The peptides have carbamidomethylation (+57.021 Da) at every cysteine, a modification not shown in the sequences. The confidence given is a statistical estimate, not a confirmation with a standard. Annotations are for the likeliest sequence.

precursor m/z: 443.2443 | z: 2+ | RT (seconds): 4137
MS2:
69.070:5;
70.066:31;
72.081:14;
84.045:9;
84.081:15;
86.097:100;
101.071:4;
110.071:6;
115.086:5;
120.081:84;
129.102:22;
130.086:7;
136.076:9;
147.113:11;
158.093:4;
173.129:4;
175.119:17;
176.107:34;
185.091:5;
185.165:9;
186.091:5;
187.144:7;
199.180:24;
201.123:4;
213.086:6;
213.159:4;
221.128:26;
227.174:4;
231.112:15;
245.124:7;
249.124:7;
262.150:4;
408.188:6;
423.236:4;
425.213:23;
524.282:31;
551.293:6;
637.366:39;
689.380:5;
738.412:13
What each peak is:
- 175.119: y1 +R
- 262.150: y2 +S
- 425.213: y3 +Y
- 524.282: y4 +V
- 637.366: y5 +L
- 738.412: y6 +T
- 249.124: b2 +FT
- 158.093: y1-NH3
- 245.124: y2-NH3
- 408.188: y3-NH3
- 231.112: b2-H2O
- 221.128: a2
- 185.165: internal-LV-CO
- 213.159: internal-LV
- 72.081: immonium V
- 86.097: immonium L/I
- 120.081: immonium F
- 136.076: immonium Y
Call: FTLVYSR 99%
Protein match: Anoctamin (MEDL_52992, A0A8S3U3Q4); Protein positions: 204-210; Measured neutral mass: 884.474 Da

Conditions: Sample species: Mytilus edulis. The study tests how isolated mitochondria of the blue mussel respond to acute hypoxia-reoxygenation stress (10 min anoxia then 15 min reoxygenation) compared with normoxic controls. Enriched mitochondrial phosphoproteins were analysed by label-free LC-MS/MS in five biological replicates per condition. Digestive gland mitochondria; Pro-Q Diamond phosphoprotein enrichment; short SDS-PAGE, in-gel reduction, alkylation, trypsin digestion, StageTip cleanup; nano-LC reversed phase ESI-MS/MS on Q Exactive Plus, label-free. The sample: material: digestive gland mitochondria; extract: phosphoprotein enrichment; treatment: normoxic control. Enzyme: trypsin.